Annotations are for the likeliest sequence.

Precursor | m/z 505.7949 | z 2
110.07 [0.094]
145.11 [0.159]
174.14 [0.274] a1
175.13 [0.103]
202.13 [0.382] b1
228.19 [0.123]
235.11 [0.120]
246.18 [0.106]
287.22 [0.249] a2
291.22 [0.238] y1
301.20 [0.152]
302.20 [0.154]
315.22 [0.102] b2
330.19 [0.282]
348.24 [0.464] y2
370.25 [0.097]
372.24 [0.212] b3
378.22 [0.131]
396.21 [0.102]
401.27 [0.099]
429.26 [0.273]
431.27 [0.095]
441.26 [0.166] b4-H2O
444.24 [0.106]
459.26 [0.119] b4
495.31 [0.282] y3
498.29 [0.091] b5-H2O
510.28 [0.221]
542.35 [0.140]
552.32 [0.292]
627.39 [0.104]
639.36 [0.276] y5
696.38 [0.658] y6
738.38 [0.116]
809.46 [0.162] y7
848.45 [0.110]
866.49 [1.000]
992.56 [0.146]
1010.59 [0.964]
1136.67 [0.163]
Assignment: [iTRAQ4plex]-GIGSGFGK[iTRAQ4plex]
Est. probability: 0.99
Monoisotopic mass: 1009.5800 Da | Explained intensity: 40% | From protein: Large ribosomal subunit protein uL15 (rplO, B5ELZ8) | Position in protein: 22-29 | Precursor neutral mass: 1009.575 Da | Order taken from the database: none

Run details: The biological material was derived from Acidithiobacillus ferrooxidans ATCC 53993. The sample: strain: ATCC 53993; material: cells; itraq mix: control (114), adapted to 100 mM CdSO4 (115), 60 min shock in 75 mM CdSO4 (116). The protease here was trypsin. Instrument = TripleTOF 5600.